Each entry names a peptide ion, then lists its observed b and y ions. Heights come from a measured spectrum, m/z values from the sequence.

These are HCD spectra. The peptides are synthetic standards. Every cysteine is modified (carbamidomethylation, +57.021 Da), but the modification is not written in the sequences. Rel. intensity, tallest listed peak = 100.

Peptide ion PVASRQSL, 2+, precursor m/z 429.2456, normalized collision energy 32
132.102 3 y1
197.128 13 b2
268.166 2 b3
320.182 1 b6^2+
363.698 2 b7^2+
503.294 2 y4
590.326 11 y5
661.363 100 y6
726.389 1 b7
760.431 55 y7

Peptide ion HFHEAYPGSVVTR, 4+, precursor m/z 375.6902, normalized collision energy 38
175.119 62 y1
211.600 4 b3^2+
276.122 21 b4^2+
276.167 41 y2
285.135 18 b2
311.640 26 b5^2+
358.208 5 y7^2+
375.235 100 y3
393.172 6 b6^2+
422.194 8 b3
474.303 8 y4
551.236 9 b4
561.336 3 y5
618.357 1 y6
622.273 27 b5
785.337 16 b6

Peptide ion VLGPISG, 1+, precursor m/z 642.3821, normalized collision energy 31
163.071 5 y2
213.160 12 b2
270.181 14 b3
276.155 10 y3
367.234 21 b4
373.208 87 y4
430.230 100 y5
480.318 21 b5
543.314 14 y6
567.350 7 b6

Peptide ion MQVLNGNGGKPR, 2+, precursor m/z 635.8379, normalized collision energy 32
175.119 3 y1
260.106 100 b2
272.172 19 y2
359.175 43 b3
400.212 3 y8^2+
400.267 2 y3
456.754 5 y9^2+
457.288 2 y4
472.259 3 b4
506.288 10 y10^2+
514.310 9 y5
570.318 4 y11^2+
628.353 7 y6
685.374 26 y7
799.417 56 y8
912.501 59 y9
1011.569 50 y10
1139.628 2 y11

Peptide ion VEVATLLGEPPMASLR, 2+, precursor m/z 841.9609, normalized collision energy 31
175.119 4 y1
229.118 22 b2
288.203 1 y2
328.187 12 b3
375.235 2 y3
399.224 4 b4
446.272 3 y4
500.271 4 b5
613.356 7 b6
674.365 3 y6
726.440 2 b7
771.418 100 y7
783.461 1 b8
900.461 13 y8
912.504 1 b9
957.482 77 y9
1070.566 39 y10
1183.650 13 y11
1284.698 10 y12
1355.735 5 y13
1454.804 1 y14

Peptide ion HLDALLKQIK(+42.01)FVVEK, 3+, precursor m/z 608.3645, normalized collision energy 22
147.113 8 y1
251.150 33 b2
276.155 4 y2
366.177 7 b3
375.224 4 y3
396.237 3 y6^2+
452.779 3 y7^2+
460.272 9 b8^2+
474.292 4 y4
516.808 28 y8^2+
550.298 11 b5
580.856 9 y9^2+
601.866 7 b10^2+
621.361 9 y5
663.382 30 b6
675.401 4 b11^2+
693.940 4 y11^2+
724.935 15 b12^2+
729.458 15 y12^2+
774.469 14 b13^2+
786.972 100 y13^2+
791.477 30 b7
838.990 18 b14^2+
843.514 34 y14^2+
904.550 16 y7
1032.620 13 b9

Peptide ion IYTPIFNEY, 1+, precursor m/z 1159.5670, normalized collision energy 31
277.155 48 b2
311.124 19 y2
378.202 35 b3
425.167 11 y3
475.255 16 b4
572.235 18 y4
735.408 12 b6
782.372 100 y6
883.420 16 y7

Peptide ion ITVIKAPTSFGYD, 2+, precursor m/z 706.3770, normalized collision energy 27
134.045 7 y1
215.139 90 b2
297.108 95 y2
314.207 38 b3
354.130 29 y3
427.292 30 b4
456.282 2 b9^2+
501.198 20 y4
529.816 3 b10^2+
549.777 2 y10^2+
555.386 8 b5
558.327 23 b11^2+
588.230 7 y5
599.311 9 y11^2+
626.424 41 b6
649.835 2 y12^2+
723.476 2 b7
786.330 44 y7
857.368 45 y8
911.556 22 b9
985.463 67 y9
1058.625 29 b10
1098.547 65 y10
1115.646 100 b11
1197.615 64 y11
1298.663 19 y12